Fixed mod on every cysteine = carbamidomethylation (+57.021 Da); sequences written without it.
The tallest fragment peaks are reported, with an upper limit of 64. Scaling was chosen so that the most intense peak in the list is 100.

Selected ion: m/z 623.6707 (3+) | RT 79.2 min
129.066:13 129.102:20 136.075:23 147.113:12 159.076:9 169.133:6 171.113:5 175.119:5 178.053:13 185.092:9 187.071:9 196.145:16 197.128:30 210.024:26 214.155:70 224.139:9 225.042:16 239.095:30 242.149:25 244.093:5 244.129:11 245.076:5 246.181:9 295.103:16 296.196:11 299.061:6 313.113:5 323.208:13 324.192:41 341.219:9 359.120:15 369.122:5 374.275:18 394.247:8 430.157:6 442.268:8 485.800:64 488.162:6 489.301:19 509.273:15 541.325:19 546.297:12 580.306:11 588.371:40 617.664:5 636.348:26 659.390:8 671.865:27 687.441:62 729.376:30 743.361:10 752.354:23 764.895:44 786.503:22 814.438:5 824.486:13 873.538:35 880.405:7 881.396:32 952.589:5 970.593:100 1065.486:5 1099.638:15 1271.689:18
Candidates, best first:
1. QIVAN[+0.9840]AGDEPSVVVDKVK, probability 99%
Modified residues: deamidation on N5; Molecular formula: C81H137N21O29; Species: Pseudomonas aeruginosa; Observed mass: 1867.990 Da; Order not shown by the fragments: Q1-I2, G7-D8
Fragment ions: {"y9+": 970.593, "a2+": 214.155, "y9++": 485.800, "y6+": 687.441, "y15++": 764.895, "b3-NH3+": 324.192, "y5+": 588.371, "y8+": 873.538, "b9-H2O+": 881.396, "y14++": 729.376, "y13++": 671.865, "y12++": 636.348, "b2+": 242.149, "b8-H2O+": 752.354, "y7+": 786.503, "y1-H2O+": 129.102, "y4+": 489.301, "y3+": 374.275, "y12+": 1271.689, "b5-H2O+": 509.273, "y10+": 1099.638, "int. N[+0.9840]AGD": 359.120, "b3-H2O+": 323.208, "int. AG": 129.066, "y1+": 147.113, "int. DK": 244.129, "b6-H2O+": 580.306, "int. PS": 185.092, "b2-H2O+": 224.139, "y2+": 246.181, "int. AN[+0.9840]": 187.071, "b3+": 341.219, "int. AN[+0.9840]-CO": 159.076, "int. VVDK": 442.268, "b4-H2O+": 394.247, "b11-H2O+": 1065.486, "prec-H2O+++": 617.664, "y9-H2O+": 952.589, "int. DE": 245.076, "int. VA": 171.113, "int. N[+0.9840]AG": 244.093, "y16++": 814.438}

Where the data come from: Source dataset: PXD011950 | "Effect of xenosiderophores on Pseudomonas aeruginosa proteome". The material is from Pseudomonas aeruginosa PAO1. Sample conditions: strain: PAO1; material: cell lysate; medium: iron-starvation medium. Protease: trypsin. Instrument | Q Exactive.